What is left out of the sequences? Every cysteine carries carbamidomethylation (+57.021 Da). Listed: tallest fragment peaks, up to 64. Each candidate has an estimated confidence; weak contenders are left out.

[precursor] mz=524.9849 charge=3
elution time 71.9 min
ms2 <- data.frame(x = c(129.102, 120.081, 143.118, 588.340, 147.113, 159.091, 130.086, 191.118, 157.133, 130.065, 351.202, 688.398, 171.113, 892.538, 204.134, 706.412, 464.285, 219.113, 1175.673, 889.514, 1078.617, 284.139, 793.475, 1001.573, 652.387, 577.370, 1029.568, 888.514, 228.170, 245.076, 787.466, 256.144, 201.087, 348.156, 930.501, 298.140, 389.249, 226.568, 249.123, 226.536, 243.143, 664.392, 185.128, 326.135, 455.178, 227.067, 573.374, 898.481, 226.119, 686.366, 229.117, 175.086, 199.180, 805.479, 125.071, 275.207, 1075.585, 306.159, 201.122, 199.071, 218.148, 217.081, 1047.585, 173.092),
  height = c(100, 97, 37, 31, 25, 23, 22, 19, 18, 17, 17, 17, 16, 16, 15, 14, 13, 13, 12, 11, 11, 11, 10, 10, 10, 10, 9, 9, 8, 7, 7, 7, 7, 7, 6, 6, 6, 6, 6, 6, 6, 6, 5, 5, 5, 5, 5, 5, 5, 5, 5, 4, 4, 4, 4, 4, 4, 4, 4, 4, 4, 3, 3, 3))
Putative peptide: GLVKPWVFRPFVK [very high, 99%]
Share of listed intensity explained: 56%
Bond coverage: 8 of 12
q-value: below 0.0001
Protein: Pyruvate synthase subunit PorA (Ferpe_1201, H9UCP6)
Protein positions: 291-303
Precursor neutral mass: 1571.933 Da
Marked peaks: [(129.102, "y1-H2O"), (120.081, "Imm-F"), (143.118, "a2"), (588.340, "y9²⁺"), (147.113, "y1"), (159.091, "Imm-W"), (130.086, "y1-NH3"), (171.113, "b2"), (892.538, "y7"), (1175.673, "y9"), (1078.617, "y8"), (284.139, "int. PW"), (793.475, "y6"), (652.387, "y10²⁺"), (228.170, "y2-H2O"), (256.144, "int. PW-CO"), (664.392, "b11²⁺")]

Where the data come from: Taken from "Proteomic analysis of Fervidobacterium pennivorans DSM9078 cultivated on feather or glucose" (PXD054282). organism=Fervidobacterium pennivorans DSM 9078. Conditions of this sample: strain: DSM 9078; genome: CP003260. Protease: trypsin. The measurements were made on Orbitrap Exploris 480.